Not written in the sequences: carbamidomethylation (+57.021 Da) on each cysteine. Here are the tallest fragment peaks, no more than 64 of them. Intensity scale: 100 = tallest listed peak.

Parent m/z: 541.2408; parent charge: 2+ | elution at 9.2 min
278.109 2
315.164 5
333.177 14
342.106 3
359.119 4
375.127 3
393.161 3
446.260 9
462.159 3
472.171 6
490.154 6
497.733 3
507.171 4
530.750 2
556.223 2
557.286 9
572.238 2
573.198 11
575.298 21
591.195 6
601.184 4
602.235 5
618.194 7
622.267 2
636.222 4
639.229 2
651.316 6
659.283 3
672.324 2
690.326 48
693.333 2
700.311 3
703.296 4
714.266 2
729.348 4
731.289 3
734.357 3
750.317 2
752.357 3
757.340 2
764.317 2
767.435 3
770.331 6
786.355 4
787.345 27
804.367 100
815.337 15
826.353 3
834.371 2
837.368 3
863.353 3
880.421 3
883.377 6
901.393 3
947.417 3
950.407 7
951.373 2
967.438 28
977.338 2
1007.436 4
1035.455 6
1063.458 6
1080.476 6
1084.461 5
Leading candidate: GGYNDEIEGK
Probability correct: 99%
Precursor mass error: -4.9 ppm; Matched intensity: 64%; Measured neutral mass: 1080.467 Da; Cleavage: one end was not made by the enzyme; Residues whose order the peaks leave open: E8-K10
Explained peaks: b3 at 278.109, y3-18 at 315.164, y3 at 333.177, internal NDE at 359.119, b4-17 at 375.127, y4 at 446.260, b5-17 at 490.154, b5 at 507.171, y5-18 at 557.286, y5 at 575.298, b6 at 636.222, y6-18 at 672.324, y6 at 690.326, b7-18 at 731.289, y7-18 at 786.355, y7-17 at 787.345, y7 at 804.367, y8-17 at 950.407, y8 at 967.438, y9-17 at 1007.436

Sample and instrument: Proteins were proteolysed with trypsin. Source instrument: timsTOF Pro.